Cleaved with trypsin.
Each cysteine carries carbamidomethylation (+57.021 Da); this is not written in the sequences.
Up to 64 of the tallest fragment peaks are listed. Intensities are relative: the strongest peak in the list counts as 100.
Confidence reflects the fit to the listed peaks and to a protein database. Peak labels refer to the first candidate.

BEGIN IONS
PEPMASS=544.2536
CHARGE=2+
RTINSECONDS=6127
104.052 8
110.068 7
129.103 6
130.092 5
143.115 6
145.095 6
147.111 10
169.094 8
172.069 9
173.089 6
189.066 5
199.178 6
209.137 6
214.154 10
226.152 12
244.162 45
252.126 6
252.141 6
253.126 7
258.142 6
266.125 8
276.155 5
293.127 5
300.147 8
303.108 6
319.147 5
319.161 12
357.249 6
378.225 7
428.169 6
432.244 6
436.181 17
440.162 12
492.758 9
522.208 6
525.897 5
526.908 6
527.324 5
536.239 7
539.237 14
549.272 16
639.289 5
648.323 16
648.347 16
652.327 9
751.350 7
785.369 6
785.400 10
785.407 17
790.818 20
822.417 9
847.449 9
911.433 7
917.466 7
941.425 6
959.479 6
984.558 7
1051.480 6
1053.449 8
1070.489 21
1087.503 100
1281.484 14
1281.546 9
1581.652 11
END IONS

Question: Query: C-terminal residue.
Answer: K (lysine).

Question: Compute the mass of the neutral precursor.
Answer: 1086.493 Da, i.e. (m/z − 1.00728) × 2.

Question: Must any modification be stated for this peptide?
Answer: Negative.

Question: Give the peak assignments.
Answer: y1 +K (147.111) | y2 +E (276.155) | y3 +C (436.181) | y4 +I (549.272) | y5 +V (648.347) | y6 +H (785.400) | b2 +NG (172.069) | b3 +M (303.108) | b5 +HV (539.237) | b6 +I (652.327) | y1-H2O (129.103) | y2-H2O (258.142) | b5-NH3 (522.208) | precursor (1087.503) | immonium M (104.052)

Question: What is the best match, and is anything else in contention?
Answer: NGMHVICEK
Certainty: very strong, 99%

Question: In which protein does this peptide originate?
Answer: Oxidoreductase (AM496_06840, A0ABD4B4F4, Helicobacter pylori), residues 92 to 100; it is shared, with other genes numbering 32.

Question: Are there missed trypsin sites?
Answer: None were missed.

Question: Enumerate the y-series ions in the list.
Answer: y1, y2, y3, y4, y5 and y6.